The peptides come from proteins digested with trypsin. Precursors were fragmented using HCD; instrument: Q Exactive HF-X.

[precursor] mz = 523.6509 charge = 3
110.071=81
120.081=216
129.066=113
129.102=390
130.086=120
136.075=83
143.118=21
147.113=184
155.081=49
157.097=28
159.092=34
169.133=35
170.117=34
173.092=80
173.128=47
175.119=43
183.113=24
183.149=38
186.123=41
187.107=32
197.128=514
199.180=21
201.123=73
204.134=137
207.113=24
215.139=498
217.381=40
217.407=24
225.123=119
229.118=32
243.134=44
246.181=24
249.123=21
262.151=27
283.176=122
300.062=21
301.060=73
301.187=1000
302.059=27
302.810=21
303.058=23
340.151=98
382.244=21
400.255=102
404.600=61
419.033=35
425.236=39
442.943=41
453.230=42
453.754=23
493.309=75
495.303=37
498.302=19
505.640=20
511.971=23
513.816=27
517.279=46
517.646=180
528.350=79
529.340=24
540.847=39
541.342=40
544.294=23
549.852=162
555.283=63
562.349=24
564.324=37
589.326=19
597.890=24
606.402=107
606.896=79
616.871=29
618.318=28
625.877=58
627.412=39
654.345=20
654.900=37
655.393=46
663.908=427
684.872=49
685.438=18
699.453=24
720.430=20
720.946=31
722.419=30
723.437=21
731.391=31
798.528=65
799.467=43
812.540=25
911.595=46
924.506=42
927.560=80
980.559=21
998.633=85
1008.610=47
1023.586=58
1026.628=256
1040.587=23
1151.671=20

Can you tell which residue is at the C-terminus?
Lysine, K.

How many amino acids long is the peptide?
14 residues in total.

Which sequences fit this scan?
EIDLLRTTVKVPGK
Reliability: 99%

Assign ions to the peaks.
ion	m/z
y_1-18	129.10
y_1-17	130.09
y_1	147.11
PG internal	155.08
VP-28 internal	169.13
TV-28 internal	173.13
TV-18 internal	183.11
y_2-18	186.12
y_2-17	187.11
VP internal	197.13
TV internal	201.12
y_2	204.13
a_2	215.14
b_2-18	225.12
ID internal	229.12
b_2	243.13
y_3-18	283.18
y_3	301.19
b_3-18	340.15
y_4-18	382.24
y_4	400.26
y_11(3+)	404.60
y_12(3+)	442.94
b_4-18	453.23
y_9(2+)	493.31
DLLR internal	498.30
precursor-18(3+)	517.65
y_5	528.35
y_10-18(2+)	540.85
y_10-17(2+)	541.34
y_10(2+)	549.85
b_11-18(2+)	625.88
y_6	627.41
y_12-18(2+)	654.90
y_12-17(2+)	655.39
y_12(2+)	663.91
b_6-18	722.42
b_8-18	924.51
b_9-18	1023.59
b_10-18	1151.67